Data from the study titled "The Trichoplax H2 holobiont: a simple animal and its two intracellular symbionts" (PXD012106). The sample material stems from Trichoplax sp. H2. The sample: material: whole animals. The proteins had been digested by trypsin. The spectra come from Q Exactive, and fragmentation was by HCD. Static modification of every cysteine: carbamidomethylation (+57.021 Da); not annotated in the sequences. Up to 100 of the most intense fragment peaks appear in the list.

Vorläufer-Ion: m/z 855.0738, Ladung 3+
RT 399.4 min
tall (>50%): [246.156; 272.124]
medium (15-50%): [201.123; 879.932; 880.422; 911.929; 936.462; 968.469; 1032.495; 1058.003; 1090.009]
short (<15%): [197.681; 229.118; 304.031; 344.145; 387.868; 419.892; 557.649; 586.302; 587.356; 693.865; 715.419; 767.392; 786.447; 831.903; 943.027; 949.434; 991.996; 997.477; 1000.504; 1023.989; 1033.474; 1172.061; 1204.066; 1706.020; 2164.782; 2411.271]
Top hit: GVDLDQLCEM(+15.99)SREDLAQLLDAR
Estimated confidence: firm
Molecular formula: C104H175N31O40S2; Monoisotopic mass: 2562.2054 Da; Precursor error: -2.3 ppm; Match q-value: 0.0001; Protein: 40S ribosomal protein S15 (TRIADDRAFT_35692, B3RSP2); Stretches of unproven order: G1-V2, S11-L15, L18-D20, A21-R22
Marked peaks:
* 201.123 = int DL-CO
* 229.118 = int DL
* 246.156 = y2
* 272.124 = b3
* 344.145 = int DLD
* 587.356 = y5
* 693.865 = y12²⁺
* 715.419 = y6
* 767.392 = y13²⁺
* 786.447 = y7
* 831.903 = y14²⁺
* 879.932 = y15-CH4SO²⁺
* 911.929 = y15²⁺
* 936.462 = y16-CH4SO²⁺
* 968.469 = y16²⁺
* 1000.504 = y17-CH4SO²⁺
* 1023.989 = y17-NH3²⁺
* 1032.495 = y17²⁺
* 1090.009 = y18²⁺
* 1172.061 = y20-CH4SO²⁺
* 1204.066 = y20²⁺